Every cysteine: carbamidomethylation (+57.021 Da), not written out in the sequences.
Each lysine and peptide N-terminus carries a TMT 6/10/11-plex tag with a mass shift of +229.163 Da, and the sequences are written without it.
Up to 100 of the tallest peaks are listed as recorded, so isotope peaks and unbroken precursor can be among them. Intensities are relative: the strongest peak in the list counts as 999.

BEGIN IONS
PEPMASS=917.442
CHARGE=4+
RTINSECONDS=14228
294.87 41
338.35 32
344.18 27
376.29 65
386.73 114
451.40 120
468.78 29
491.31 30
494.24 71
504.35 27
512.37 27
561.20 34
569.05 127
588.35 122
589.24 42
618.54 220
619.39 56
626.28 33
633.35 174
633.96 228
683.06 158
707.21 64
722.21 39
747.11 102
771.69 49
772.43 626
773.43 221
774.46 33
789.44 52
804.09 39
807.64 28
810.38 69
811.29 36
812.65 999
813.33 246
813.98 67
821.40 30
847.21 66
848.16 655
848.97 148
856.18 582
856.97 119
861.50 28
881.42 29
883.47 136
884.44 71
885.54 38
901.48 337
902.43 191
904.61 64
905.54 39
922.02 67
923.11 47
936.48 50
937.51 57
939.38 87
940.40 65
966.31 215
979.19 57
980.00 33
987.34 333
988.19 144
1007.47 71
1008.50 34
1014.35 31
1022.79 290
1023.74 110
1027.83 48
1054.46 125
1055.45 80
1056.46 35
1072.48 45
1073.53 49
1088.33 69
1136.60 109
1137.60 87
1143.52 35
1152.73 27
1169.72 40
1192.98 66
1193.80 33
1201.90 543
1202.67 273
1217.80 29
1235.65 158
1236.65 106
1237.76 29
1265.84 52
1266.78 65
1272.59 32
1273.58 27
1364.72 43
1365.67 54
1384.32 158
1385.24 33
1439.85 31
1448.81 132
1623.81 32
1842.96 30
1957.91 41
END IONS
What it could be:
#1 NPANYFAEVEQMAFDPSNM[+15.9949]PPGIEPSPDK: high, 95%
Modified residues: oxidation on M19; Calculated mass: 3665.7424 Da; Bond coverage: 20 of 28; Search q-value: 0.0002
Peak assignments: 812.65 -> b12++; 848.16 -> b13++; 772.43 -> y5; 856.18 -> y14++; 1201.90 -> b19++; 901.48 -> y6; 987.34 -> y16++; 1022.79 -> y17++; 773.43 -> y5 isotope; 618.54 -> b9++; 902.43 -> y6 isotope; 633.35 -> y10++; 683.06 -> b10++; 1235.65 -> b9; 883.47 -> y6-H2O; 569.05 -> b8++; 1054.46 -> y8-NH3; 588.35 -> y3; 451.40 -> y6++; 386.73 -> y5++; 1136.60 -> b8; 1236.65 -> b9 isotope; 747.11 -> b11++; 1137.60 -> b8 isotope; 1055.45 -> y8-NH3 isotope; 494.24 -> b3-H2O; 1007.47 -> b7; 376.29 -> y1; 789.44 -> b5; 1265.84 -> y10; 936.48 -> b6; 1364.72 -> b10; 589.24 -> y3 isotope; 294.87 -> y3++; 1008.50 -> b7 isotope; 626.28 -> b4; 1623.81 -> b12; 338.35 -> y4++; 491.31 -> y2; 344.18 -> b1; 512.37 -> b3

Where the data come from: Source organism: Rattus norvegicus. Cleaved with trypsin. Recorded with CID fragmentation (instrument: Orbitrap Fusion Lumos). Fragments were measured at unit resolution, so match them within 0.5 m/z.